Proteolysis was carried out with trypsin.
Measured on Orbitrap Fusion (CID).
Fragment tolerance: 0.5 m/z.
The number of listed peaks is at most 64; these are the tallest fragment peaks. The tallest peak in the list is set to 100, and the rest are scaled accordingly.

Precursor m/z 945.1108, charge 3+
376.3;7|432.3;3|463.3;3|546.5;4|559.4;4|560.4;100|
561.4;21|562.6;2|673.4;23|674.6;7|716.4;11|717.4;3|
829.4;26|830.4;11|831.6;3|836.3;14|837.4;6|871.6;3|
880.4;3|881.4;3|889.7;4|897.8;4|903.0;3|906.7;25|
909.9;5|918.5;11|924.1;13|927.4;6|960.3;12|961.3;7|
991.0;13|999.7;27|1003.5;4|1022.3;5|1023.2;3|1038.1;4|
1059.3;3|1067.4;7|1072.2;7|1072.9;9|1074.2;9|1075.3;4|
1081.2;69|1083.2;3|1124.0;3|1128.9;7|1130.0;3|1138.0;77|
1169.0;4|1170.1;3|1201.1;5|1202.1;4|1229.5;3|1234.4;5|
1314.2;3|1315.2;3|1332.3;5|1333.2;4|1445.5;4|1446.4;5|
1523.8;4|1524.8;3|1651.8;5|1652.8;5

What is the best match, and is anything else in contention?
[+229.1629]-MANGLIMNC[+57.0215]C[+57.0215]EQC[+57.0215]GEYLPSK[+229.1629]
Estimated confidence: 99%

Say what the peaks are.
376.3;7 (y1)|432.3;3 (b2)|463.3;3 (y2)|546.5;4 (unknown)|559.4;4 (unknown)|560.4;100 (y3)|
561.4;21 (y3 isotope)|562.6;2 (unknown)|673.4;23 (y4)|674.6;7 (y4 isotope)|716.4;11 (b5)|717.4;3 (b5 isotope)|
829.4;26 (b6)|830.4;11 (b6 isotope)|831.6;3 (unknown)|836.3;14 (y5)|837.4;6 (y5 isotope)|871.6;3 (unknown)|
880.4;3 (y12++)|881.4;3 (unknown)|889.7;4 (unknown)|897.8;4 (unknown)|903.0;3 (unknown)|906.7;25 (b13++)|
909.9;5 (unknown)|918.5;11 (unknown)|924.1;13 (unknown)|927.4;6 (unknown)|960.3;12 (b7)|961.3;7 (b7 isotope)|
991.0;13 (unknown)|999.7;27 (b15++)|1003.5;4 (unknown)|1022.3;5 (unknown)|1023.2;3 (unknown)|1038.1;4 (unknown)|
1059.3;3 (y15++)|1067.4;7 (unknown)|1072.2;7 (unknown)|1072.9;9 (unknown)|1074.2;9 (b8)|1075.3;4 (b8 isotope)|
1081.2;69 (b16++)|1083.2;3 (unknown)|1124.0;3 (unknown)|1128.9;7 (unknown)|1130.0;3 (unknown)|1138.0;77 (b17++)|
1169.0;4 (unknown)|1170.1;3 (unknown)|1201.1;5 (unknown)|1202.1;4 (unknown)|1229.5;3 (b19++)|1234.4;5 (b9)|
1314.2;3 (unknown)|1315.2;3 (unknown)|1332.3;5 (unknown)|1333.2;4 (unknown)|1445.5;4 (unknown)|1446.4;5 (unknown)|
1523.8;4 (b11)|1524.8;3 (b11 isotope)|1651.8;5 (b12)|1652.8;5 (b12 isotope)

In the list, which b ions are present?
b2, b5, b6, b7, b8, b9, b11, b12, b13, b15, b16, b17 and b19.

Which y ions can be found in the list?
y1, y2, y3, y4, y5, y12 and y15.

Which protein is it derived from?
Zinc finger MYM-type protein 2 (ZMYM2, Q9UBW7), residues 458 to 477.